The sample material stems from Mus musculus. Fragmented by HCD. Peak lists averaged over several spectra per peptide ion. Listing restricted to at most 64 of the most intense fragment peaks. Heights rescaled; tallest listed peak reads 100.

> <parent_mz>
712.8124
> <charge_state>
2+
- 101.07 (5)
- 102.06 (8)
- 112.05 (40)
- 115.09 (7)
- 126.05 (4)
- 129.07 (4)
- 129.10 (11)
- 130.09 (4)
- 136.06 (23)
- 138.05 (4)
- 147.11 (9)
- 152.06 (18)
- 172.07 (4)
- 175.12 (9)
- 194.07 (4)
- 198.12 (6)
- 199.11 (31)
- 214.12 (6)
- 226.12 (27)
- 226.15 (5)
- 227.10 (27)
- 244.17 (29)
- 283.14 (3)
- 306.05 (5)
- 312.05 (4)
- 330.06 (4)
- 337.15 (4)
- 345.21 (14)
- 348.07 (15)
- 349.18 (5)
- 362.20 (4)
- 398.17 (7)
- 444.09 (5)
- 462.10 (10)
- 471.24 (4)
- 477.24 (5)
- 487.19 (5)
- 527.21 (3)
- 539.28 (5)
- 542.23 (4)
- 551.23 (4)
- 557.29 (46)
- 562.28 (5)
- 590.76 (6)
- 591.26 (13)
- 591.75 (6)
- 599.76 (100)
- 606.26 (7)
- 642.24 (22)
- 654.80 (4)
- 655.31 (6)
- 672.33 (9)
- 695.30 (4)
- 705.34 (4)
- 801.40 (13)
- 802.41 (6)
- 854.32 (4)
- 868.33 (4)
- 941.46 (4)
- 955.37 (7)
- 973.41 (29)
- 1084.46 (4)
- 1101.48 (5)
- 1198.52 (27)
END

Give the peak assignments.
147.11 -> y1 +K, 244.17 -> y2 +P, 345.21 -> y3 +T, 557.29 -> y5 +PD, 973.41 -> y9, 1101.48 -> y10 +Q, 551.23 -> y10^2, 1198.52 -> y11 +P, 599.76 -> y11^2, 227.10 -> b2 +PE, 868.33 -> b8, 129.10 -> y1-H2O, 130.09 -> y1-NH3, 226.15 -> y2-H2O, 539.28 -> y5-H2O, 542.23 -> y10-H2O^2, 590.76 -> y11-H2O^2, 591.26 -> y11-NH3^2, 606.26 -> b6-H2O, 199.11 -> a2, 198.12 -> int PQ-CO, 226.12 -> int PQ, 283.14 -> int PQG, 398.17 -> int PQGD, 527.21 -> int PQGDE, 642.24 -> int PQGDED, 101.07 -> Imm-Q, 102.06 -> Imm-E, 591.75 -> y11-NH3^2 M+1

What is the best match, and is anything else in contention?
PEPQGDEDPDTPK (0.99)

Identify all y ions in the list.
y1, y2, y3, y5, y9, y10 and y11.

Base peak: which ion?
m/z 599.76 is labelled y11^2, which refers to the last 11 residues (PQGDEDPDTPK), charge 2+.